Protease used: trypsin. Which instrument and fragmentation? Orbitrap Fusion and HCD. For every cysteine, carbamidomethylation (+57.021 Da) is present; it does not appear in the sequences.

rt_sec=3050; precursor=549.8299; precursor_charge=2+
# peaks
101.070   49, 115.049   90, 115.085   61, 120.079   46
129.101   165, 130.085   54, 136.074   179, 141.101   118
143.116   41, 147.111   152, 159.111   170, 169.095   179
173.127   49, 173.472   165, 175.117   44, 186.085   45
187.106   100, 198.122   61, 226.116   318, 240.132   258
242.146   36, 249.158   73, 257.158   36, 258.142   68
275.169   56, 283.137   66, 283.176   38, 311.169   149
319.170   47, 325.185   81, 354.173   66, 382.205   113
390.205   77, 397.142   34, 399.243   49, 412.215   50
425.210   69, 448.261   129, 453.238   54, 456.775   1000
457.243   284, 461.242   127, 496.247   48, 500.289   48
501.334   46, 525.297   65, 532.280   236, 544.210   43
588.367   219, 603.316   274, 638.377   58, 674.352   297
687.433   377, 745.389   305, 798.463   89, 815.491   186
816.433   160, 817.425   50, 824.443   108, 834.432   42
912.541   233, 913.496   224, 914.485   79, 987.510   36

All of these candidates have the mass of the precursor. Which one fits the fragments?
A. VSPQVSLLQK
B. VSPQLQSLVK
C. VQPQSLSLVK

A
How many b and y ions match? 11 for A, 9 for B and 4 for C.

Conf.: 0.99
What each peak is: y(8)++ at 456.775, y(6) at 687.433, y(8) at 912.541, y(5) at 588.367, y(7) at 815.491, b(2)-H2O at 169.095, a(2) at 159.111, y(1)-H2O at 129.101, y(1) at 147.111, y(8)-NH3++ at 448.261, b(2) at 187.106, y(7)-NH3 at 798.463, internal PQV at 325.185, y(2)-NH3 at 258.142, internal PQVSL at 525.297, internal PQVSLL at 638.377, y(2) at 275.169, y(1)-NH3 at 130.085, b(4) at 412.215, y(7)-H2O++ at 399.243, imm. Q at 101.070, y(9)++ at 500.289, y(4) at 501.334, y(2)-H2O at 257.158